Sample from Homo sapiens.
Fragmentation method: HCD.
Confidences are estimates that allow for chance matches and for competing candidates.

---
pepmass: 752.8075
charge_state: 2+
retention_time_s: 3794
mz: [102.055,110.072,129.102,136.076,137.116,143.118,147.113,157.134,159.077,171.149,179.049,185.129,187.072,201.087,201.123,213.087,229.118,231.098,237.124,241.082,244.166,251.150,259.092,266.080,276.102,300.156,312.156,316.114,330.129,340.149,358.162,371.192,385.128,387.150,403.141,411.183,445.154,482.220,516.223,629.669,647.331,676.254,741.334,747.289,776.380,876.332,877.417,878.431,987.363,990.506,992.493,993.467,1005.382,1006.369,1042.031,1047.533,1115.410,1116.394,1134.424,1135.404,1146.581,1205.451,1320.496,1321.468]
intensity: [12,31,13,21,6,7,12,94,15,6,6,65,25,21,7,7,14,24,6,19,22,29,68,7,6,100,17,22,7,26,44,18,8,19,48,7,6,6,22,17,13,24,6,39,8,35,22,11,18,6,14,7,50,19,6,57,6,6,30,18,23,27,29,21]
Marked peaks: 179.049 y1; 266.080 y2; 403.141 y3; 516.223 y4; 676.254 y5; 747.289 y6; 876.332 y7; 1005.382 y8; 1134.424 y9; 1205.451 y10; 1320.496 y11; 185.129 b2; 300.156 b3; 371.192 b4; 385.128 y3-H2O; 987.363 y8-H2O; 1116.394 y9-H2O; 482.220 b5-H2O; 157.134 a2; 159.077 internal DA-CO; 187.072 internal DA; 201.087 internal AE; 201.123 internal LD-CO; 229.118 internal LD; 231.098 internal EE-CO; 241.082 internal EE-H2O; 251.150 internal LH; 259.092 internal EE; 316.114 internal DAE; 330.129 internal AEE; 411.183 internal C[Carbamidomethyl]LH; 445.154 internal DAEE; 102.055 imm. E; 110.072 imm. H
Best candidate: ALDAEEEAC[Carbamidomethyl]LHSC[Carbamidomethyl], secure, 99%
Modifications: carbamidomethylation on C9 and carbamidomethylation on C13
Monoisotopic mass: 1503.5970 Da
Matched intensity: 67%
Cleavages seen: 11 of 12
Protein match: Mitochondrial import inner membrane translocase subunit Tim10 B (TIMM10B, Q9Y5J6)
Residues: 40-52